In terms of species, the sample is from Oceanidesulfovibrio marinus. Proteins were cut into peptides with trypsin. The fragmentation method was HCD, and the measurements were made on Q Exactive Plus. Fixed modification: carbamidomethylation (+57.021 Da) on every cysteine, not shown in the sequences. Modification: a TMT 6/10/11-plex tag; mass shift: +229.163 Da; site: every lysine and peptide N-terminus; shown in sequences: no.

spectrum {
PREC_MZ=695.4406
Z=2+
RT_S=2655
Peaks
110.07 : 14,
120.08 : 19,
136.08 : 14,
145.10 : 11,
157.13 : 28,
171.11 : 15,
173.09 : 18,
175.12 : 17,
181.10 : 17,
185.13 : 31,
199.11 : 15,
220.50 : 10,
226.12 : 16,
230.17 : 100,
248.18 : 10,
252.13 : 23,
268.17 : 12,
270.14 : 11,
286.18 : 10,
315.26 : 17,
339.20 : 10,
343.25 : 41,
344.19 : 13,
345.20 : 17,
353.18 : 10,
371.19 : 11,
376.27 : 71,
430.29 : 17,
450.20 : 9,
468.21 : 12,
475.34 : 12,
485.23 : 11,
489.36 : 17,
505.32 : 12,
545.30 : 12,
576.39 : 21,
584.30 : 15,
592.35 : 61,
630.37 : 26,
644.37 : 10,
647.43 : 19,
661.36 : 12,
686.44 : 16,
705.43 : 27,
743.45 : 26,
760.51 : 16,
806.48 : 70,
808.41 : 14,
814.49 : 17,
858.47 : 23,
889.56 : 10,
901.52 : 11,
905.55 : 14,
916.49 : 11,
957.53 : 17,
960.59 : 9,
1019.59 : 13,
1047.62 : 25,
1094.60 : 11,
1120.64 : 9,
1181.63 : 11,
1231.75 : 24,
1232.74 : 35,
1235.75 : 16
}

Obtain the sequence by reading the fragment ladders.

The 2+ precursor ion, m/z 695.4406, has neutral mass 1388.867 Da.

y fragments, read from the C-terminus, starting with one water and one proton (19.018):
y1 376.27: +357.25 = K(+229.16)
y2 489.36: +113.09 = L/I
y3 576.39: +87.03 = S
y4 647.43: +71.04 = A
y5 760.51: +113.08 = L/I
y6 889.56: +129.05 = E
y7 960.59: +71.03 = A
y8 1047.62: +87.03 = S
From the end of the y ladder to the whole peptide (MH+): 342.25 = L/I with the terminal +229.16

We read the b series from the N-terminus, starting from a proton (1.007):
b1 343.25: +342.24 = L/I with the terminal +229.16
b2 430.29: +87.04 = S
b4 630.37: +200.08 = maybe A + E; order not shown
b5 743.45: +113.08 = L/I
b6 814.49: +71.04 = A
b7 901.52: +87.03 = S
Subtract the last b ion from the whole peptide (MH+, less water): 470.34 = maybe K(+229.16) + L/I; order not shown

matched_peptide = LSAELASLK; calculated_mass = 1388.864 Da. These steps cannot tell L from I.

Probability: 99%
Marked peaks: intact tag 230.17, y1+ 376.27, b1+ 343.25, b5+ 743.45, b4+ 630.37, y8+ 1047.62, y3+ 576.39, y4+ 647.43, a1+ 315.26, b2+ 430.29, y2+ 489.36, b6+ 814.49, y5+ 760.51, prec-H2O++ 686.44, b7+ 901.52, y6+ 889.56, y7+ 960.59